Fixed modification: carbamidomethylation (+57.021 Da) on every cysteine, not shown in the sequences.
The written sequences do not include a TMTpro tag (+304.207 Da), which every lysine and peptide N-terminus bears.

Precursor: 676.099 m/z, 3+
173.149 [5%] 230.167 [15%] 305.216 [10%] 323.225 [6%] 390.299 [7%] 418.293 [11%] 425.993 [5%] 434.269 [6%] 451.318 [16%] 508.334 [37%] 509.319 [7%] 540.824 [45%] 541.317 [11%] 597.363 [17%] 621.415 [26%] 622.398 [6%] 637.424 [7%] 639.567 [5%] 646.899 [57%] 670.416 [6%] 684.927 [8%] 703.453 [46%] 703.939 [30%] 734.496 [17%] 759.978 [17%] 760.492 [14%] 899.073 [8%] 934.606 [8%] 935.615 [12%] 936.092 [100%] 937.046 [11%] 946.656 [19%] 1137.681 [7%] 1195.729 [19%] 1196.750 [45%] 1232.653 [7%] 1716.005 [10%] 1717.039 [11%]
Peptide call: EKVDLVLLGK (prob. 0.99)
Mods: only the fixed ones
Calculated mass: 2025.3019 Da
Share of listed intensity explained: 44%
Bonds covered: 6 of 9
Identified fragments: b6^2 646.899, b7^2 703.453, b4^2 540.824, y2 508.334, y3 621.415, y6 946.656, b5^2 597.363, y4 734.496, b8^2 759.978, y1 451.318, precursor-NH3^3 670.416

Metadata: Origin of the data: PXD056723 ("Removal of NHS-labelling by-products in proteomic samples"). Species in the dataset: Homo sapiens and Bos taurus. Sample details: strain: Expi293; material: cell line tryptic peptides; treatment: Tris quench. Proteins were cut into peptides with trypsin. The instrument was Orbitrap Ascend, and the fragmentation method was HCD.